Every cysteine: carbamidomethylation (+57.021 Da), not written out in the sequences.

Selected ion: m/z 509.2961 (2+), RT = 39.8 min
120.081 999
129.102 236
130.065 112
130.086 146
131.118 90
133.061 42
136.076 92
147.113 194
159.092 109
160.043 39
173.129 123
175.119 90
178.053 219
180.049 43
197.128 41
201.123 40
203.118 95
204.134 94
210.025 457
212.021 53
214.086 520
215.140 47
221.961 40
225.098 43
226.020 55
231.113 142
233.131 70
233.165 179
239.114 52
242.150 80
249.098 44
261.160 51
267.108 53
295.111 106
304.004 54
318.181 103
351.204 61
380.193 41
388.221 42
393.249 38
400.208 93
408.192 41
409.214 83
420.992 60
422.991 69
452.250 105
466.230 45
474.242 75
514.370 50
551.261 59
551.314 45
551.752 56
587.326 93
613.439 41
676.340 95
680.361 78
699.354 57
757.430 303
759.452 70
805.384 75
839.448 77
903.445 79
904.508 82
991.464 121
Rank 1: IFGLLNANR (fair, 80%); or none of these (speculative, 20%)
Precursor neutral mass: 1016.578 Da
Peak labels:
mz,ion
120.081,imm F
175.119,y1
233.165,a2
261.160,b2
318.181,b3
474.242,y4
587.326,y5
757.430,y7
904.508,y8

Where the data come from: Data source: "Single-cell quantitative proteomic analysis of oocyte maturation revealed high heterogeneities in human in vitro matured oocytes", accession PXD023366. The sample originates from Homo sapiens. Single oocytes lysed in RapiGest, reduced with DTT, alkylated with iodoacetamide, digested with trypsin, desalted on StageTips; label-free LC-MS/MS on a Q Exactive HF. Conditions of this sample: material: oocyte (single cell); time: metaphase II; treatment: in vivo maturation. Digested with trypsin. The instrument was Q Exactive HF, and the fragmentation method was HCD.